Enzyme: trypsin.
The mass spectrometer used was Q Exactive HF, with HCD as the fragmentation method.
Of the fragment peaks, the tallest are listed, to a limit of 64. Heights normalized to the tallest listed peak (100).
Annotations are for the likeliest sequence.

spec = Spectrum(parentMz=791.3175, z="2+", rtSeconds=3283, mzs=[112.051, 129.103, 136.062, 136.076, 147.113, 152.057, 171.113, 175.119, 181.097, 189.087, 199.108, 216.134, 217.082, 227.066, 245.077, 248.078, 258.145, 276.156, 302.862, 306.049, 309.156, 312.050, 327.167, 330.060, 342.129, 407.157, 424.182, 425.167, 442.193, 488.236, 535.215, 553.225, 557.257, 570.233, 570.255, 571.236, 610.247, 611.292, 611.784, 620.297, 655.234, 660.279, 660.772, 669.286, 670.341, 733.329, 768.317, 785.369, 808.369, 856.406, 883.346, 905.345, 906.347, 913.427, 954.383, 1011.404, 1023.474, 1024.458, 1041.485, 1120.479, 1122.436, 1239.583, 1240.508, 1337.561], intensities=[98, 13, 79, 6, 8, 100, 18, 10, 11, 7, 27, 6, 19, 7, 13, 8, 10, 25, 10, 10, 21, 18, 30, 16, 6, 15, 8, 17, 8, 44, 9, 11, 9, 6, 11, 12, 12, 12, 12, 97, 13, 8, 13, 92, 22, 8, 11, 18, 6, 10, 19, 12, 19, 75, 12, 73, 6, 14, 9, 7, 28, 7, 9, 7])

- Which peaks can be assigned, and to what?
  y1 147.11
y2 276.16
y4 488.24
y5 655.23
y6 768.32
y7 883.35
y8 954.38
y9 1011.40
y10(2+) 570.23
y11 1240.51
y12 1337.56
y12(2+) 669.29
b2 245.08
b3 342.13
b5 571.24
y1-18 129.10
y2-18 258.15
y5-98 557.26
y6-98 670.34
y7-98 785.37
y8-98 856.41
y9-98 913.43
y10-98 1041.49
y10-17 1122.44
y12-98 1239.58
y12-98(2+) 620.30
y12-18(2+) 660.28
y12-17(2+) 660.77
b2-18 227.07
b4-18 425.17
b5-18 553.23
b6-18 610.25
a2 217.08
internal-PT-28 171.11
internal-PT-18 181.10
internal-PT 199.11
internal-PTQ-18 309.16
internal-PTQ 327.17
internal-DPTQ 442.19
internal-PTQGAD 570.26

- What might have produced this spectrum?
  EDPTQGADLS(ph)PDEK - confident